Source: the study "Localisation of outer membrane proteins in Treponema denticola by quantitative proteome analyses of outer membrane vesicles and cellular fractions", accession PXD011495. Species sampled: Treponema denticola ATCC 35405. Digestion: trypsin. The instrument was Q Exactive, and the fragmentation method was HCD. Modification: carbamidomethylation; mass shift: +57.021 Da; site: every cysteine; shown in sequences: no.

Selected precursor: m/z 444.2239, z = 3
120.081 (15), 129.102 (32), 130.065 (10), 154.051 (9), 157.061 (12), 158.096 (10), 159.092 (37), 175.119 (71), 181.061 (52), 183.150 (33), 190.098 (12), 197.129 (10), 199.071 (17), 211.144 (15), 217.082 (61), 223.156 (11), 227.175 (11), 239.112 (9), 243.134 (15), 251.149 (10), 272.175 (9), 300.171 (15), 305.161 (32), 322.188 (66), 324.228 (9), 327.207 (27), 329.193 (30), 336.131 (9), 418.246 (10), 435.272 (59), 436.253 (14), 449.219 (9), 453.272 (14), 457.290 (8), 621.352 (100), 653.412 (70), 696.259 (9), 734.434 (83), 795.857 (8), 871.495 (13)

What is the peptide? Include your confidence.
DENTHLWLFR
Confidence: 0.99
Not ruled out: -

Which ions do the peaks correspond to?
175.119 y1; 322.188 y2; 435.272 y3; 621.352 y4; 734.434 y5; 871.495 y6; 436.253 y6²⁺; 305.161 y2-NH3; 418.246 y3-NH3; 217.082 a2; 223.156 internal-HL-CO; 239.112 internal-TH; 251.149 internal-HL; 272.175 internal-LW-CO; 300.171 internal-LW; 120.081 imm(F); 159.092 imm(W)

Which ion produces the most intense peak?
For m/z 621.352, the assignment is y4: the last 4 residues (WLFR), charge 1+.

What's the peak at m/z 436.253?
The m/z 436.253 peak is y6²⁺, meaning the last 6 residues (HLWLFR), charge 2+.

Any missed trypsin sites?
No missed sites.